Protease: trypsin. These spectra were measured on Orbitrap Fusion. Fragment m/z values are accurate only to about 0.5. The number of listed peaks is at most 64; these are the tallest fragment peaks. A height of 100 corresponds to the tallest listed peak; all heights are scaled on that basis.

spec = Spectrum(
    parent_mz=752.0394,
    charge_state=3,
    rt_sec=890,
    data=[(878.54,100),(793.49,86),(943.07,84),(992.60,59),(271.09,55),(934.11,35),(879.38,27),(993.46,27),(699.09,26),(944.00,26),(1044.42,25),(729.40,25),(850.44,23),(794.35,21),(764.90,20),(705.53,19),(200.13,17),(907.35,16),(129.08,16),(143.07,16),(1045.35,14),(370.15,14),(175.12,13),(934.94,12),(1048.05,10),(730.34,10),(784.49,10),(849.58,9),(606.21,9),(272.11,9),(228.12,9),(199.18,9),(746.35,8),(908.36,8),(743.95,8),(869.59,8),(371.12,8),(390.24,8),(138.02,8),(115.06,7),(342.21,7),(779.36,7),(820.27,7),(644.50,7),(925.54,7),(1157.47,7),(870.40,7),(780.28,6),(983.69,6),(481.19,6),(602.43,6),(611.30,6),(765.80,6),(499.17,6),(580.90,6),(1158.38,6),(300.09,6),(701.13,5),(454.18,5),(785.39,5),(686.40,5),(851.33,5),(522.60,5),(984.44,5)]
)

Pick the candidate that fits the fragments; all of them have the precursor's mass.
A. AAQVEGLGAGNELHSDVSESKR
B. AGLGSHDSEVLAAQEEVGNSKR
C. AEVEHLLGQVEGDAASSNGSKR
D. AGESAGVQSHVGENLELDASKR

Option A. Matching b and y ions: 22 for A, 6 for B, 5 for C and 4 for D.

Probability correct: 99%
Assignments:
115.06: a2
143.07: b2
175.12: y1
271.09: b3
342.21: a4
370.15: b4
390.24: y3
454.18: y8 2+
481.19: b5-H2O
499.17: b5
606.21: y5
729.40: y13 2+
746.35: precursor-H2O 3+
764.90: y14 2+
779.36: b9-H2O
784.49: y15-H2O 2+
793.49: y15 2+
820.27: y7
869.59: y17-H2O 2+
878.54: y17 2+
907.35: y8
908.36: y8 isotope
934.11: y18-H2O 2+
943.07: y18 2+
992.60: y19 2+
1044.42: y9
1045.35: y9 isotope
1157.47: y10
1158.38: y10 isotope